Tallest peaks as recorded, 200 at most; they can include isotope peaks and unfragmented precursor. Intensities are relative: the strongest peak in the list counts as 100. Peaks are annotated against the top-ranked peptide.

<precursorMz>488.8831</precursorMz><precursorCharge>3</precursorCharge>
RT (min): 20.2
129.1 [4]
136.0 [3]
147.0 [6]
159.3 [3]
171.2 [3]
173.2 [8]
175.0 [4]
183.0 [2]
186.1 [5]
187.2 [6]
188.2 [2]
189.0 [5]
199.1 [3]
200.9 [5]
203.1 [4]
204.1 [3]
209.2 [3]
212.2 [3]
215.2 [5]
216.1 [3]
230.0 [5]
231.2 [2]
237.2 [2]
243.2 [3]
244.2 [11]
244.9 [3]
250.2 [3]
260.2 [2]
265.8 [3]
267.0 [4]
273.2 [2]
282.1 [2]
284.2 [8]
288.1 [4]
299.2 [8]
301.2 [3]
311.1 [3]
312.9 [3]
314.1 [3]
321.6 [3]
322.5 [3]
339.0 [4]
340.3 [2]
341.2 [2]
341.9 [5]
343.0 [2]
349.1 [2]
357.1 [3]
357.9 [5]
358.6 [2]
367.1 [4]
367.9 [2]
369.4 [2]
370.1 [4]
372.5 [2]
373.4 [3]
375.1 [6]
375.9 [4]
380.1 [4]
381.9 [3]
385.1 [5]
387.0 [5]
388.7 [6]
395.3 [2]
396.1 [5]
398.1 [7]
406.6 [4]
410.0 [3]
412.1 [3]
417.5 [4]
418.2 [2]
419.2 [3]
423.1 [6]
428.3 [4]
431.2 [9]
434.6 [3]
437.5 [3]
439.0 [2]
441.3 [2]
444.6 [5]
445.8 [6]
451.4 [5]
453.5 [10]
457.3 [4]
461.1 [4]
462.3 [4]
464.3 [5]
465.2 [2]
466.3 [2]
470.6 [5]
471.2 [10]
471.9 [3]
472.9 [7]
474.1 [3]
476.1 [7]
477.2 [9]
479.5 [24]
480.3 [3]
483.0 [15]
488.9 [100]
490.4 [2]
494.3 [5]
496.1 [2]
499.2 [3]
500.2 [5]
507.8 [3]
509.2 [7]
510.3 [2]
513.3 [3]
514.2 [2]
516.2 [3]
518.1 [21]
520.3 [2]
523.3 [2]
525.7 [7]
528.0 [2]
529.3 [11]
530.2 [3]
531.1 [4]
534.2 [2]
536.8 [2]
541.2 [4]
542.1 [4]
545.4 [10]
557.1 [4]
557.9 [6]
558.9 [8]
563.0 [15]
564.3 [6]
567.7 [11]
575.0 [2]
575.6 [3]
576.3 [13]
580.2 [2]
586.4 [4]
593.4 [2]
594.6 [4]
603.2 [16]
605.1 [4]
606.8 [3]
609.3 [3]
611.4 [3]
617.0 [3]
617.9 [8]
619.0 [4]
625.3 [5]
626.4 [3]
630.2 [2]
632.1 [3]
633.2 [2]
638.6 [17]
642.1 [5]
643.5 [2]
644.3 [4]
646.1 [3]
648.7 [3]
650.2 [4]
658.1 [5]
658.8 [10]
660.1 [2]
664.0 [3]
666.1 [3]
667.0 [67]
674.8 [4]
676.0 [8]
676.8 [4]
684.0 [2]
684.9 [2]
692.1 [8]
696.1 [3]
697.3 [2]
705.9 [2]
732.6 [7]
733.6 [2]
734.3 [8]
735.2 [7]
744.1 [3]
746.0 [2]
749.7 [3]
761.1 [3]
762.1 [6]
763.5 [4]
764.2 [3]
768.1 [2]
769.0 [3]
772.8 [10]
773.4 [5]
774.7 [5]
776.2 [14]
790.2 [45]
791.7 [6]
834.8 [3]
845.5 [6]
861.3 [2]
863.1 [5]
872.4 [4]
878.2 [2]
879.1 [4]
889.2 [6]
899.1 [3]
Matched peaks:
m/z 147.0: y1
m/z 398.1: y3
m/z 790.2: y6
m/z 889.2: y7
m/z 603.2: y10(2+)
m/z 638.6: y11(2+)
m/z 667.0: y12(2+)
m/z 375.1: b4
m/z 479.5: y8-18(2+)
m/z 483.0: precursor-18(3+)
Sequence: MGADNSVNFMNHK [confident]
Modified residues: none
Error: -0.7 ppm
Backbone bonds with an ion: 8 of 12

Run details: Cleavage enzyme: trypsin. The measurements used Orbitrap Fusion Lumos as the mass spectrometer and HCD for fragmentation. Fragment m/z values are accurate only to about 0.5.